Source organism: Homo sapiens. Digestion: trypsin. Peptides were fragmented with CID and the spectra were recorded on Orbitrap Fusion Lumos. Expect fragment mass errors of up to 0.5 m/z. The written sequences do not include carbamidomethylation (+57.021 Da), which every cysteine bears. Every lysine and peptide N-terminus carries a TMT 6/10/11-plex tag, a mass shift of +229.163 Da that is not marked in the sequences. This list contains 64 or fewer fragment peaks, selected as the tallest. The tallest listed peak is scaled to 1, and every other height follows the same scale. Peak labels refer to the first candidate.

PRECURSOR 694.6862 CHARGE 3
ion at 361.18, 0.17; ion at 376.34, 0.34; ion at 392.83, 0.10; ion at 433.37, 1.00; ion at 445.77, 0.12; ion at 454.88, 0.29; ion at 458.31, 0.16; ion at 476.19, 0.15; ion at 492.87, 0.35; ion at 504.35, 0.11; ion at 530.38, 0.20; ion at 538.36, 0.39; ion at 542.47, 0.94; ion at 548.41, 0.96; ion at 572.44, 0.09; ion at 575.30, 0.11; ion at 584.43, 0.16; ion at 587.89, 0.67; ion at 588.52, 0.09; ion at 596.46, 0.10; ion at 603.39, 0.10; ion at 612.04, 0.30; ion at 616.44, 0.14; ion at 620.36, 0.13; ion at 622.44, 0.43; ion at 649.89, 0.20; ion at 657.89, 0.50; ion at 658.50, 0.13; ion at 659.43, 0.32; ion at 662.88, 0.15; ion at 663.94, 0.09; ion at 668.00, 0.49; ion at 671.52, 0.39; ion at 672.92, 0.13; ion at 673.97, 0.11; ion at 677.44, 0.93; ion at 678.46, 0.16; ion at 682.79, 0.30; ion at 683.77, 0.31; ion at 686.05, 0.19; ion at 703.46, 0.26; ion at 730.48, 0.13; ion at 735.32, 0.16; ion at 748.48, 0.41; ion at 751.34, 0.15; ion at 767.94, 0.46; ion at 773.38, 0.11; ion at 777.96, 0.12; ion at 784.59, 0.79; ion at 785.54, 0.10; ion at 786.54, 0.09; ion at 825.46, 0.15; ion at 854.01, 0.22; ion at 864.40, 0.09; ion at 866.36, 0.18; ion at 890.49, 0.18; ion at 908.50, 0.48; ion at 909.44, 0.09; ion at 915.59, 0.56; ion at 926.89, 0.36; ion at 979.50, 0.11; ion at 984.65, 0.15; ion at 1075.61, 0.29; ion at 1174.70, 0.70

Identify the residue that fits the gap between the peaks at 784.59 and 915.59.
The step is 131.00; methionine (M) has residue mass 131.04 and matches it.

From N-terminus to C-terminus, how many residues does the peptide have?
A total of 14 residues.

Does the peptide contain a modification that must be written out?
No modifications to list.

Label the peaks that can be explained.
y1 = 376.34, y2 = 433.37, y3 = 548.41, y4 = 677.44, y5 = 748.48, y6 = 908.50, y6(2+) = 454.88, y7(2+) = 504.35, y8(2+) = 584.43, y9(2+) = 649.89, b3 = 572.44, b4 = 671.52, b5 = 784.59, b6 = 915.59, b7 = 1075.61, b7(2+) = 538.36, b8 = 1174.70, b8(2+) = 587.89, b9(2+) = 668.00, b10(2+) = 703.46, b11(2+) = 767.94, b12(2+) = 825.46, b13(2+) = 854.01, y3-18 = 530.38, y5-18 = 730.48, y6-18 = 890.49, y4+i = 678.46, b5+i = 785.54, y6+i = 909.44

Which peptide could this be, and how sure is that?
* NVEVIMCVCAEDGK, probability 99%

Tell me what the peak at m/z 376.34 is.
m/z 376.34, ion y1, the last residue (K), charge 1+.

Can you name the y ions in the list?
y1, y2, y3, y4, y5, y6, y7, y8 and y9.

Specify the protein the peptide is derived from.
Dedicator of cytokinesis protein 2 (DOCK2, Q92608), residues 445 to 458.